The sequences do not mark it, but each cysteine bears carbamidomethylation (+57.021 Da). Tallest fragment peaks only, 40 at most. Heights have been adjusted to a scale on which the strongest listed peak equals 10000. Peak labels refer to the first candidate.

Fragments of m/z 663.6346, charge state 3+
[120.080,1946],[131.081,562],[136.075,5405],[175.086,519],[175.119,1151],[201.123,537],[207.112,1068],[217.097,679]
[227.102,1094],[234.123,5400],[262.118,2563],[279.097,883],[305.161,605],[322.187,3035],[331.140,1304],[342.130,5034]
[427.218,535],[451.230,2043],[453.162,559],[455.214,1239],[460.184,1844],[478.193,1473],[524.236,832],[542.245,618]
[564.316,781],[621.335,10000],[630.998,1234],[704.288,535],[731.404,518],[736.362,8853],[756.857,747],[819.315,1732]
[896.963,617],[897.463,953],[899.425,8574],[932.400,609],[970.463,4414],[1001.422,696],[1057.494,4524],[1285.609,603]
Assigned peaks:
mz,ion
120.080,Imm-F
136.075,Imm-Y
175.119,y(1)
201.123,int LS
227.102,int EP
234.123,a(2)
262.118,b(2)
279.097,int YD
305.161,y(2)-NH3
322.187,y(2)
331.140,b(3)-H2O
342.130,int PED
451.230,y(3)
455.214,int PEDL
460.184,b(4)-H2O
478.193,b(4)
542.245,int PEDLS
564.316,y(4)
621.335,y(5)
704.288,b(6)
736.362,y(6)
819.315,b(7)
899.425,y(7)
932.400,b(8)
970.463,y(8)
1001.422,b(9)-H2O
1057.494,y(9)
1285.609,y(11)
Candidate: NFSEPEDLSAYDGLEFR
Match confidence: very high, 99%
Modifications: none
Formula: C88H125N21O32
Monoisotopic mass: 1987.8800 Da
Mass error: +1.0 ppm
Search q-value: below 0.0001

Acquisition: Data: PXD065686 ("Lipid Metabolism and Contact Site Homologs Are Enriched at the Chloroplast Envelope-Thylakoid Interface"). The sample was sourced from Lathyrus oleraceus. Sample conditions: material: chloroplast membrane fraction; extract: sucrose gradient membrane fraction, in-gel tryptic digest. The peptides result from digestion with trypsin. The instrument used was Orbitrap Eclipse.